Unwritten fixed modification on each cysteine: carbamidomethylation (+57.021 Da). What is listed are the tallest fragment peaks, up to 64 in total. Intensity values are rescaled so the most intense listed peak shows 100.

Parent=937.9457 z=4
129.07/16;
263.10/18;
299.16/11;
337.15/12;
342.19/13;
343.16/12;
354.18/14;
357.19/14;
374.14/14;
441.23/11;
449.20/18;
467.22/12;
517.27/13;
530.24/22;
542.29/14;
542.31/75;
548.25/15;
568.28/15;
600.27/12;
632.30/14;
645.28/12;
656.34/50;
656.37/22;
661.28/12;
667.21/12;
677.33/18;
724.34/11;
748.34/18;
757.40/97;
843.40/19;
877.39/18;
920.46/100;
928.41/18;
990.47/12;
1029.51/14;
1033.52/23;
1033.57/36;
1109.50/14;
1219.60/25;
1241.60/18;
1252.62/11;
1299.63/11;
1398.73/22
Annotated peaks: y5 (542.31); y6 (656.34); y7 (757.40); y8 (920.46); y9 2+ (517.27); y11 (1219.60); b2 (263.10); b4 (449.20); b7 (748.34); b8 (877.39); b9 (990.47); y3-NH3 (357.19); b10-H2O (1029.51)
Shortlist:
* FDVSVEAELGQLGGQEDDVQVNEADALYTNPAQAR [fairly high, 90%]
Mods: none
Chemical formula: C159H246N44O61
Calculated monoisotopic mass: 3747.7500 Da
Explained intensity: 50%
Bonds covered: 11 of 34
Source protein: D-tagatose-1,6-bisphosphate aldolase subunit GatY (gatY, P0C8J6)
Residues: 127-161
Neutral mass: 3747.754 Da
Order not shown by the fragments: F1-D2, V3-S4, V5-A7, G10-A24, D25-A26, P31-R35

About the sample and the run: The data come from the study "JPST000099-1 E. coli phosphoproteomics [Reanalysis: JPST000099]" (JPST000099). Species: Escherichia coli. The sample: extract: phosphopeptide enrichment. The peptides come from proteins digested with trypsin. Instrument = TripleTOF 5600.